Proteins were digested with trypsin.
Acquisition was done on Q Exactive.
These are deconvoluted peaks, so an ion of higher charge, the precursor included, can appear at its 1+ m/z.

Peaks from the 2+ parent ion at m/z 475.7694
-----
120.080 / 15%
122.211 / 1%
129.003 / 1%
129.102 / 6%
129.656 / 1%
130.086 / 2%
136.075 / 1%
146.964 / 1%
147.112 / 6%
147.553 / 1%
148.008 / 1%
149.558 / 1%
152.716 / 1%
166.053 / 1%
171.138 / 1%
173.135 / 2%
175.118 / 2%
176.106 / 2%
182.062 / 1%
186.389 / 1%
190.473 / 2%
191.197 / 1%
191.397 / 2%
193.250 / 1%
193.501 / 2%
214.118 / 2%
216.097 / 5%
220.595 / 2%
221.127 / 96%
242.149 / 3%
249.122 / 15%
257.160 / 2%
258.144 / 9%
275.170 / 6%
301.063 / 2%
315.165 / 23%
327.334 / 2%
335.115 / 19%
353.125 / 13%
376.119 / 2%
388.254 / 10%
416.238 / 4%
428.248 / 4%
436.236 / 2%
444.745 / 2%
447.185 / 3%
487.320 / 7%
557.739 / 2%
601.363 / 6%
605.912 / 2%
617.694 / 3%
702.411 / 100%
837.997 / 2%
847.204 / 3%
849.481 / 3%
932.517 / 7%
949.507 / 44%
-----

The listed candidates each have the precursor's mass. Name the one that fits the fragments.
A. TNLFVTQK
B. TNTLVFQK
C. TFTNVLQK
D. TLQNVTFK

TFTNVLQK, listed as C. b and y ions matched: 4 for A, 4 for B, 8 for C and 2 for D.

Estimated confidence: 0.99
Fragment matches:
imm F	120.080
y1-H2O	129.102
y1-NH3	130.086
y1	147.112
int(NV)	214.118
int(TN)	216.097
a2	221.127
int(LQ)	242.149
b2	249.122
y2-H2O	257.160
y2-NH3	258.144
y2	275.170
int(TNV)	315.165
y3	388.254
y7-H2O^2	416.238
int(TNVL)	428.248
b4-NH3	447.185
y4	487.320
y5	601.363
y6	702.411
y7	849.481